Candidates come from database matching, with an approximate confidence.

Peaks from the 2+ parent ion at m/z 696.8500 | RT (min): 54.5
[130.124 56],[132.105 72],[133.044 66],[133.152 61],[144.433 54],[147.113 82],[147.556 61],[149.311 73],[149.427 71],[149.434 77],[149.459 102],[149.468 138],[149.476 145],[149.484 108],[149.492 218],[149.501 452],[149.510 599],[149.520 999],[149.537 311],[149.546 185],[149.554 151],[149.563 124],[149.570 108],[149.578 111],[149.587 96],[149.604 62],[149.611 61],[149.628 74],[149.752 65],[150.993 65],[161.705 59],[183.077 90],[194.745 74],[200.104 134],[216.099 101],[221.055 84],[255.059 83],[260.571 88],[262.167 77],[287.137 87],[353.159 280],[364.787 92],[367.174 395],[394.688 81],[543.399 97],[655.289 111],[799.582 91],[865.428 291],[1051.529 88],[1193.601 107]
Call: AQSQLPIFSC(+57.02)NK, fairly confident
Chemical formula: C60H97N17O19S
Theoretical neutral mass: 1391.6867 Da
Precursor error: -0.9 ppm
Intensity explained: 13%
Cleavages seen: 5 of 11
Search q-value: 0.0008
Species: Plasmodium berghei
Peaks accounted for:
m/z 865.428: y7
m/z 200.104: b2
m/z 655.289: y5
m/z 1193.601: y10
m/z 183.077: b2-NH3
m/z 287.137: b3
m/z 147.113: y1
m/z 133.044: imm C(cam)

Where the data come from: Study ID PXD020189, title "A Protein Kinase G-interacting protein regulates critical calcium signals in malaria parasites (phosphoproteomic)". Biological source: Plasmodium berghei ANKA. Sample conditions: strain: ANKA. Protease used: trypsin. Run on Orbitrap Fusion Lumos.